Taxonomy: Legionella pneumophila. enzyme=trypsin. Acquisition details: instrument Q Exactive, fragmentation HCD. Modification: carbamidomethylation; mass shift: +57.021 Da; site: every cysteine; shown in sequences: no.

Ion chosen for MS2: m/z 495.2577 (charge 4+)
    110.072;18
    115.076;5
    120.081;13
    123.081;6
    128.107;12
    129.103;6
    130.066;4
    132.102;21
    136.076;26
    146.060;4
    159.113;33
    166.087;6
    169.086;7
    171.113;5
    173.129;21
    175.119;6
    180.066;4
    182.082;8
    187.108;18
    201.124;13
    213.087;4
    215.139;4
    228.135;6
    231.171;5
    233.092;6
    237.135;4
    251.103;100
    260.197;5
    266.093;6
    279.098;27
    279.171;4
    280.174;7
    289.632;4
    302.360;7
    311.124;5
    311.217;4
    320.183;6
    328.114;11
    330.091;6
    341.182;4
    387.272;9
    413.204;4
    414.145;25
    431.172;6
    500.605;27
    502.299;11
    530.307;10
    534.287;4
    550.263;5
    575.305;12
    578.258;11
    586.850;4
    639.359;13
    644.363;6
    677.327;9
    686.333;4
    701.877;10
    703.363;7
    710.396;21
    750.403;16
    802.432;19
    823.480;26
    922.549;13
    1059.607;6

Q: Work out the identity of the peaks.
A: 175.119 y1 | 387.272 y3 | 502.299 y4 | 639.359 y5 | 320.183 y5(2+) | 710.396 y6 | 823.480 y7 | 922.549 y8 | 1059.607 y9 | 530.307 y9(2+) | 586.850 y10(2+) | 644.363 y11(2+) | 701.877 y12(2+) | 750.403 y13(2+) | 500.605 y13(3+) | 534.287 y14(3+) | 279.098 b2 | 251.103 a2 | 173.129 int(VT-CO) | 201.124 int(VT) | 213.087 int(PD) | 237.135 int(HV) | 328.114 int(PDD) | 413.204 int(VTPD) | 578.258 int(PDDIH) | 677.327 int(PDDIHV) | 110.072 imm H | 136.076 imm Y

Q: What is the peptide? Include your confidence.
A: DYVTPDDIHVIAHDVLR [99%]

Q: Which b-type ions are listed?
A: b2.

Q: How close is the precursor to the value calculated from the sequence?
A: theoretical_mz=495.2562; error=+3.1 ppm.